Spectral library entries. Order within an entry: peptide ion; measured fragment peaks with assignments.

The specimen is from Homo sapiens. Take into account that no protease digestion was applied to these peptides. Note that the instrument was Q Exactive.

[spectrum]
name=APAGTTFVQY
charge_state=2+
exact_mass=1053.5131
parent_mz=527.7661
mz;I(rel);Ion
120.074;0.112;
129.102;0.047;
136.076;0.491;imm Y
165.055;0.449;
169.097;0.043;b2
182.081;0.796;y1
223.109;0.073;
226.118;0.064;int PAG
228.135;0.070;
247.108;0.144;
257.140;0.314;
269.113;0.211;
285.134;0.306;
292.129;0.302;y2-H2O
293.112;0.332;y2-NH3
309.156;0.133;
310.138;0.061;y2
327.166;0.127;int PAGT
380.193;0.041;b5-H2O
392.188;0.064;
398.203;0.042;b5
410.204;0.096;
428.214;0.057;int PAGTT
442.198;0.063;
481.242;0.177;b6-H2O
492.641;0.050;
499.251;0.135;b6
543.364;0.061;
547.291;0.053;
555.278;0.191;
557.272;0.117;
559.283;0.039;
575.282;0.095;int PAGTTF
584.285;0.074;
600.316;0.052;
610.296;0.187;
618.325;0.165;a7
628.308;0.429;b7-H2O
638.324;0.066;
640.362;0.079;
646.319;0.550;b7
650.355;0.040;
652.247;0.046;
656.367;0.154;
668.364;0.123;
674.345;0.067;
682.359;0.038;
709.366;0.054;
717.395;0.075;a8
727.383;0.176;b8-H2O
745.387;0.204;b8
751.400;0.082;
752.415;0.038;
762.410;0.070;
769.456;1.000;
802.409;0.039;
810.446;0.042;
820.411;0.038;
838.422;0.049;
839.436;0.040;
855.436;0.038;b9-H2O
873.437;0.045;b9
916.520;0.099;
1077.511;0.047;
Match confidence: almost certain, 99%

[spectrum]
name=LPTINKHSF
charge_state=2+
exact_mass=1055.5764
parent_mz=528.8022
mz;I(rel);Ion
120.078;0.226;
129.102;0.999;
136.075;0.111;
138.066;0.053;
169.134;0.076;
183.149;0.094;a2
211.145;0.064;b2
213.087;0.102;
217.134;0.045;
233.166;0.092;
235.119;0.381;
237.135;0.067;
242.187;0.193;
243.170;0.051;
253.119;0.058;y2
260.197;0.408;
265.130;0.046;
316.177;0.295;
326.171;0.081;
334.187;0.237;
337.193;0.049;
338.694;0.049;
350.146;0.132;
373.281;0.284;
389.715;0.090;
390.178;0.079;y3
449.215;0.072;
453.234;0.125;
453.750;0.053;
462.755;0.147;
471.247;0.227;
471.759;0.074;
546.267;0.237;
576.325;0.065;
585.361;0.397;
631.353;0.075;
632.317;0.116;y5
659.350;0.193;
665.315;0.586;
673.368;0.045;
683.328;1.000;
704.406;0.048;
722.421;0.182;
745.399;0.140;y6
750.404;0.124;
768.413;0.376;
778.403;0.276;
786.457;0.050;b7-H2O
787.450;0.161;b7-NH3
788.444;0.053;
796.410;0.581;
811.464;0.090;
821.488;0.082;
828.434;0.046;y7-H2O
846.454;0.266;y7
870.566;0.074;
890.510;0.143;
907.526;0.224;
908.507;0.123;
918.538;0.918;
925.485;0.319;y8-H2O
943.498;0.900;y8
1037.590;0.330;
1055.597;0.653;
Match confidence: highly likely, 90%

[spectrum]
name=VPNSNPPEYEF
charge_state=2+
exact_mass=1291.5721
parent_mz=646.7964
mz;I(rel);Ion
120.077;0.529;
129.102;0.074;
136.076;0.651;imm Y
165.055;0.114;
166.086;0.545;y1
182.081;0.250;
201.123;0.050;
212.103;0.065;
213.123;0.086;
227.103;0.049;
229.118;0.060;
231.113;0.134;
245.130;0.054;
247.107;0.099;
265.118;0.057;
277.118;0.369;y2-H2O
293.113;0.416;
324.155;0.204;int PPE
413.179;0.110;int PNSN
442.688;0.063;
459.225;0.060;
467.224;0.056;
487.218;0.154;int PPEY
494.237;0.118;b5-H2O
495.208;0.066;
512.245;0.372;b5
526.201;0.055;
554.778;0.053;
581.779;0.051;
582.292;0.062;
586.291;0.084;
588.268;0.080;
592.277;0.059;b6-NH3
609.299;0.096;b6
614.323;0.056;
616.261;0.327;int PPEYE
627.300;0.102;
635.388;0.060;
698.305;0.088;
736.336;0.052;
754.312;0.056;
770.325;0.066;
781.337;0.295;y6
818.370;0.105;b8-NH3
835.393;0.702;b8
867.344;0.103;
869.403;0.064;
884.369;0.336;
899.508;0.050;
900.499;0.108;
955.439;0.100;
965.431;0.052;
970.459;0.061;a9
980.437;0.059;b9-H2O
981.426;0.110;b9-NH3
983.436;0.303;
998.460;0.264;b9
1110.492;0.049;
1112.483;0.113;
1127.492;0.174;b10
1181.590;0.304;
1189.594;0.220;
1207.605;0.747;
1271.604;1.000;
Match confidence: almost certain, 99%

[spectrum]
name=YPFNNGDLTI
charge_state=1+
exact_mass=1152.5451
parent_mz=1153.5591
mz;I(rel);Ion
152.057;0.103;
201.087;0.096;
316.113;0.309;
334.141;0.116;
385.209;0.095;
387.153;0.110;
429.199;0.119;
445.266;0.091;
463.181;0.212;
489.204;0.119;
500.237;0.278;
506.227;0.144;
516.211;0.234;
522.235;0.130;b4
534.219;1.000;
560.236;0.098;
571.275;0.117;
577.261;0.128;
602.288;0.102;
605.253;0.353;
619.320;0.191;
628.234;0.093;
629.287;0.159;
636.277;0.227;b5
645.261;0.185;int PFNNGD
647.304;0.912;
673.322;0.090;
690.344;0.117;
693.302;0.090;b6
700.318;0.165;
716.374;0.088;
718.343;0.739;
734.298;0.187;
741.320;0.104;
774.280;0.124;
789.253;0.129;
791.301;0.213;b7-NH3
808.329;0.619;b7
819.384;0.108;
842.347;0.106;
847.384;0.778;
849.401;0.090;
859.390;0.100;
864.369;0.162;
876.390;0.102;
881.357;0.153;
886.366;0.141;
893.409;0.236;
904.386;0.244;b8-NH3
921.414;0.210;b8
943.435;0.089;
960.453;0.119;
977.448;0.108;
978.478;0.852;
987.425;0.094;
990.487;0.187;y9
1004.441;0.234;b9-H2O
1006.551;0.094;
1022.461;0.207;b9
1059.503;0.114;
1066.547;0.090;
1118.515;0.096;
1135.551;0.298;parent-H2O
1136.527;0.389;parent-NH3
Match confidence: almost certain, 99%

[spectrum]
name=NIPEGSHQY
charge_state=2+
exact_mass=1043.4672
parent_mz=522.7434
mz;I(rel);Ion
129.102;0.021;
136.076;0.035;imm Y
141.102;0.048;
149.044;0.018;
155.118;0.092;
169.052;0.021;
182.081;0.020;y1
183.113;0.104;
190.097;0.021;
199.108;0.041;int PE-CO
200.139;0.790;a2
223.064;0.026;
227.103;0.033;int PE
228.134;0.079;b2
239.095;0.023;
263.124;0.026;
266.125;0.029;int HQ
282.120;0.020;int GSH
283.048;0.021;
292.129;0.033;y2-H2O
293.113;0.024;y2-NH3
299.061;0.092;
302.060;0.151;
304.641;0.018;
310.139;0.028;y2
317.600;0.021;
327.645;0.035;
333.103;0.072;
335.104;0.032;
344.976;0.023;
409.178;0.237;y7++
411.166;0.017;
416.036;0.017;
418.993;0.021;
447.200;0.093;y3
472.193;0.019;
480.219;0.076;
490.204;0.047;
495.438;0.018;
508.215;0.223;int PEGSH
525.241;0.044;
539.223;0.029;
591.254;0.175;y5
599.116;0.162;
601.110;0.211;
618.265;0.030;
619.248;0.031;
636.275;0.321;int PEGSHQ
654.283;0.032;
690.948;0.031;
692.940;0.042;
694.939;0.055;
702.285;0.036;y6-H2O
703.268;0.017;y6-NH3
719.048;0.021;
720.295;0.112;y6
723.047;0.045;
781.328;0.030;
799.334;0.031;y7-H2O
800.322;0.106;y7-NH3
817.350;1.000;y7
833.067;0.032;
835.062;0.068;
940.427;0.019;
Match confidence: almost certain, 99%

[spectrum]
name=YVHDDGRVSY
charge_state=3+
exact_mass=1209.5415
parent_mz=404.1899
mz;I(rel);Ion
120.056;0.033;
120.081;0.170;
136.075;1.000;imm Y
147.044;0.084;
165.055;0.183;
166.061;0.046;
182.081;0.186;y1
200.602;0.019;b3++
205.098;0.019;
209.139;0.031;int VH-CO
213.083;0.017;
220.108;0.047;
223.063;0.084;
223.107;0.020;
225.042;0.028;
235.121;0.035;
235.144;0.136;a2
237.134;0.145;int VH
251.101;0.022;y2-H2O
253.094;0.032;int HD
263.139;0.036;b2
269.112;0.035;y2
277.125;0.021;
291.125;0.044;
297.083;0.033;
299.062;0.140;
326.662;0.055;
340.661;0.039;
352.162;0.037;int VHD
362.683;0.027;
368.119;0.028;int HDD
375.171;0.031;
377.181;0.019;
385.693;0.034;
390.189;0.021;
400.193;0.038;b3
421.998;0.021;
433.707;0.023;
441.211;0.024;
457.729;0.037;
465.701;0.025;y8-H2O++
471.727;0.036;b8++
495.459;0.069;
506.729;0.045;b9-NH3++
515.243;0.128;b9++
527.262;0.039;
561.564;0.025;
581.310;0.193;y5
602.284;0.045;
612.268;0.033;
630.279;0.063;
696.330;0.195;y6
739.347;0.118;
749.333;0.038;
752.346;0.052;
767.347;0.283;
781.348;0.042;
793.355;0.026;y7-H2O
811.359;0.481;y7
826.349;0.085;b7-NH3
843.374;0.192;b7
919.731;0.029;
948.417;0.523;y8
1047.486;0.230;y9
Match confidence: almost certain, 99%